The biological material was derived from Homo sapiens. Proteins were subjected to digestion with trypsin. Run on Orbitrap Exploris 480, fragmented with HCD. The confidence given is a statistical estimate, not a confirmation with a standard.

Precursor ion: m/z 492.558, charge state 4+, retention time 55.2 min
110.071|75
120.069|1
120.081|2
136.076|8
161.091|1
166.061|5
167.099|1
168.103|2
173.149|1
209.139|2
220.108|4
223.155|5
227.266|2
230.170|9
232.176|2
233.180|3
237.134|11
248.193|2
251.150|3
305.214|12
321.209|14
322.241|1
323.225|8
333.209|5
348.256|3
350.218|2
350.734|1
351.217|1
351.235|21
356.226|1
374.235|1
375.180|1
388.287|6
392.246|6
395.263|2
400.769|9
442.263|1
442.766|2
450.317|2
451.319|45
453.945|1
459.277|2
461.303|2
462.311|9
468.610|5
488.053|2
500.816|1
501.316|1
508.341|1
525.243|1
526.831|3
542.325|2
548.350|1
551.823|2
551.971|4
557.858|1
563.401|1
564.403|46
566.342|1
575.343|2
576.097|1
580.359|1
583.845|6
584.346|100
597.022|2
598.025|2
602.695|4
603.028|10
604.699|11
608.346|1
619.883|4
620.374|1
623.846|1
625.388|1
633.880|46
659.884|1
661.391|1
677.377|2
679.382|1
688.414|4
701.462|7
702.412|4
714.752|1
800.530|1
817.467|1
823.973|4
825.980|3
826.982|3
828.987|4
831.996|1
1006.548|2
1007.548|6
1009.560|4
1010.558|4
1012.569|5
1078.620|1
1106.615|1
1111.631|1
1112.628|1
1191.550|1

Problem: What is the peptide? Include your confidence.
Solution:
  (+304.21)-SVK(+304.21)EDVHLK(+304.21) (0.99)

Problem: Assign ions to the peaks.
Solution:
451.319	y1
564.403	y2
701.462	y3
351.235	y3(2+)
800.530	y4
400.769	y4(2+)
392.246	b1
462.311	b3(2+)
526.831	b4(2+)
584.346	b5(2+)
633.880	b6(2+)
702.412	b7(2+)
468.610	b7(3+)
575.343	b5-H2O(2+)
488.053	precursor-H2O(4+)
209.139	int. VH-CO
223.155	int. HL-CO
237.134	int. VH
251.150	int. HL
350.218	int. VHL
677.377	int. K(+304.21)ED
110.071	imm(H)
305.214	cleaved tag

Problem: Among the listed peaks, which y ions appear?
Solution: y1, y2, y3 and y4.

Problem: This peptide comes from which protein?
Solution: Eukaryotic translation initiation factor 4 gamma 3 (EIF4G3, O43432), residues 719 to 727.

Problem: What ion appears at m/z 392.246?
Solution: The peak at m/z 392.246 belongs to b1, i.e. the first residue (S), charge 1+.